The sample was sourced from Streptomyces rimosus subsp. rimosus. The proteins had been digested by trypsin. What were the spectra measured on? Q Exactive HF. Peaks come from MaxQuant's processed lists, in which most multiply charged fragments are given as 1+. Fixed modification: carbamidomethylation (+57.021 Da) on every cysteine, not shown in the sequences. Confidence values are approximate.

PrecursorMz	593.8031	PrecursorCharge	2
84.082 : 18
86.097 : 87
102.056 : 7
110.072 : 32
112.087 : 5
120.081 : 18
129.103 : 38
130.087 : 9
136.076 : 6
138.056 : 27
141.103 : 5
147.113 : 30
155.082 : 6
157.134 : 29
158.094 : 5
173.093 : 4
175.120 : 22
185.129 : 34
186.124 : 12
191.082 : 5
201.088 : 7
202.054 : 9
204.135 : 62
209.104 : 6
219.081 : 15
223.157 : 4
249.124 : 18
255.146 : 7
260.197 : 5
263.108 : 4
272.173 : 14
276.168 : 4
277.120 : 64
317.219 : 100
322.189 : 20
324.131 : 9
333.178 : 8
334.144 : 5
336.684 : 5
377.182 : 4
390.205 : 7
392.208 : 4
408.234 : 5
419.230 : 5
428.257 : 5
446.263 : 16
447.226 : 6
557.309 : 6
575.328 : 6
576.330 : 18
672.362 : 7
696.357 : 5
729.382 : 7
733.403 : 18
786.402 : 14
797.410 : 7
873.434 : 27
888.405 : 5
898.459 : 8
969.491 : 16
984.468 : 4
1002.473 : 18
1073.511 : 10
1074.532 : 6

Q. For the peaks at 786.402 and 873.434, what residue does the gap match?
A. gap=87.032; residue=serine (S); residue mass=87.032

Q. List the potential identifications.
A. IAESGGPELADK
Confidence: 99%

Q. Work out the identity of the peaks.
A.
- Imm-L/I, 86.097
- y1-H2O, 129.103
- b2, 185.129
- y1, 147.113
- a2, 157.134
- y9, 873.434
- Imm-K-NH3, 84.082
- y10, 1002.473
- y4, 446.263
- y8, 786.402
- y11, 1073.511
- y1-NH3, 130.087
- y3, 333.178
- Imm-E, 102.056
- y7, 729.382
- y6, 672.362
- y6++, 336.684
- y10-H2O, 984.468

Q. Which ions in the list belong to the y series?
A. y1, y3, y4, y6, y7, y8, y9, y10 and y11.